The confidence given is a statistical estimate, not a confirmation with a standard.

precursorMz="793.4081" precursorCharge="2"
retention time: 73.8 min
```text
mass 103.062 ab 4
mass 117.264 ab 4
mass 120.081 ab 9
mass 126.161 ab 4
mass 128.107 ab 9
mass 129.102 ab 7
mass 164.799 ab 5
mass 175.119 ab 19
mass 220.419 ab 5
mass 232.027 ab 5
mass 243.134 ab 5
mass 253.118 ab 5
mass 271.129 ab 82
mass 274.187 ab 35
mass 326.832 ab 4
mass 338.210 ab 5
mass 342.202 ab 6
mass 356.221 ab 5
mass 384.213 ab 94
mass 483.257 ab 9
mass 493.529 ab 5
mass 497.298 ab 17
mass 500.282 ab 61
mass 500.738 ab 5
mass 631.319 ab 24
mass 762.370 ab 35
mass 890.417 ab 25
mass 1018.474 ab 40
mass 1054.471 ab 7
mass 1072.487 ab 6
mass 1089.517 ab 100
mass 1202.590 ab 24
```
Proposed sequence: (+42.01)-LDLIAQQMMPEVR (probable, 85%); something unlisted (unlikely, 15%)
Elemental formula: C68H116N18O21S2
Calculated mass: 1584.8004 Da
Share of listed intensity explained: 90%
Bond coverage: 10 of 12
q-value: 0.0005
Protein's organism: Homo sapiens
Peaks accounted for:
128.107 a(1)
175.119 y(1)
243.134 a(2)
253.118 b(2)-18
271.129 b(2)
274.187 y(2)
342.202 internal DLI
356.221 a(3)
384.213 b(3)
483.257 y(4)-17
497.298 b(4)
500.282 y(4)
500.738 y(8)-18^2
631.319 y(5)
762.370 y(6)
890.417 y(7)
1018.474 y(8)
1072.487 y(9)-17
1089.517 y(9)
1202.590 y(10)

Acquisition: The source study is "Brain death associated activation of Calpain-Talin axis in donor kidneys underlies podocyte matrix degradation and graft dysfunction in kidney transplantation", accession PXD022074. Source species: Homo sapiens. The sample: run type: fraction series; material: kidney cortex biopsy, pooled; fraction: gel slice 17. The protein sample was treated with trypsin for digestion. Spectra were acquired on Q Exactive HF.